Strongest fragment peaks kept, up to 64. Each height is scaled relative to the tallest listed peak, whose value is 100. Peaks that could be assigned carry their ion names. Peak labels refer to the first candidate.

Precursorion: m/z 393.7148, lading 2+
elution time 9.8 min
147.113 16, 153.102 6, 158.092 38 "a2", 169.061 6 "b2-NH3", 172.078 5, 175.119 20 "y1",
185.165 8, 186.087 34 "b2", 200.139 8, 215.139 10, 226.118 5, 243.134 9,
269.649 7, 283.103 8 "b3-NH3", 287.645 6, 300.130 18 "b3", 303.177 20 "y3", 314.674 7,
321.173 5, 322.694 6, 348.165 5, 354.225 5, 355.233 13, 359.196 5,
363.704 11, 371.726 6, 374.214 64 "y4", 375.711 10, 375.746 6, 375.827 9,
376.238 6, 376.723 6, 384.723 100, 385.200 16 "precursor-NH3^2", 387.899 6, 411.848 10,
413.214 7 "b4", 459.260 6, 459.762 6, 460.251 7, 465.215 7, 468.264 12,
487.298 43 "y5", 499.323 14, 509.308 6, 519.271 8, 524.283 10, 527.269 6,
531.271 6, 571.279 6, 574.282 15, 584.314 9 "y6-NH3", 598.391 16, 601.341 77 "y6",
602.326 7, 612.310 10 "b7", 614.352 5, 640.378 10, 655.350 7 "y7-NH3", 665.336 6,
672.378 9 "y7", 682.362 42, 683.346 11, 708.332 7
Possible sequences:
1. NANIAAGR: 99%
Mods: none
Chemical formula: C31H55N13O11
Precursor mass error: +0.8 ppm
Intensity explained: 43%
Backbone bonds with an ion: 6 of 7
From protein: Fumarate hydratase (TGME49_267330, S8EVV6)
Protein positions: 323-330
Taxon: Toxoplasma gondii
Precursor neutral mass: 785.415 Da

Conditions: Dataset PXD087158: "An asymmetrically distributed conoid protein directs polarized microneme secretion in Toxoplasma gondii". This sample is of Toxoplasma gondii ME49 origin. Experimental condition: extract: streptavidin enrichment of biotinylated proteins, in-gel tryptic digest. Enzyme used for proteolysis: trypsin.